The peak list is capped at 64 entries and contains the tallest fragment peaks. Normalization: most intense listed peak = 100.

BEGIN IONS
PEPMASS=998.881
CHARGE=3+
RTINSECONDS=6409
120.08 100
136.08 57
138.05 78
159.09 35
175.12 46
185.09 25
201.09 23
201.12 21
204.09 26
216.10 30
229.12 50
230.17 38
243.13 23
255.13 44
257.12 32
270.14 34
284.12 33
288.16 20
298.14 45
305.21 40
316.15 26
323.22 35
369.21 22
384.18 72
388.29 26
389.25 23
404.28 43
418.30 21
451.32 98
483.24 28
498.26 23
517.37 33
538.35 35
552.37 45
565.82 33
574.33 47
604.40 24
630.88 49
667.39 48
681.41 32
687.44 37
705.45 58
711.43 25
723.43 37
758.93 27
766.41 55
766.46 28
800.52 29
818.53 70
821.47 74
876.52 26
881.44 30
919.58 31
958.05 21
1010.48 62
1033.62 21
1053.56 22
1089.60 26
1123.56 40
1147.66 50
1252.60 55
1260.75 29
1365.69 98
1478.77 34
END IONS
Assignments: 175.12 (y1), 389.25 (y3), 766.41 (y6), 881.44 (y7), 1010.48 (y8), 1123.56 (y9), 1252.60 (y10), 1365.69 (y11), 1478.77 (y12), 404.28 (b1), 517.37 (b2), 604.40 (b3), 705.45 (b4), 818.53 (b5), 919.58 (b6), 1033.62 (b7), 1147.66 (b8), 1260.75 (b9), 687.44 (b4-18), 800.52 (b5-18), 120.08 (Imm-F), 305.21 (whole tag)
Top candidate: [+304.2071]-VISTITNNIQQIIEIEDTFETLR [99%]
Mods: a TMTpro tag on the N-terminus
Calculated mass: 2993.6246 Da
Bonds covered: 18 of 22
Source protein: Transforming growth factor-beta-induced protein ig-h3 (TGFBI, Q15582)
Species: Homo sapiens
Measured neutral mass: 2993.621 Da
Order not fixed by the main ion series: T18-E20, T21-L22

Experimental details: This sample is of Homo sapiens origin. The proteins were cleaved with trypsin. Spectra were acquired by HCD fragmentation; the instrument was Orbitrap Exploris 480.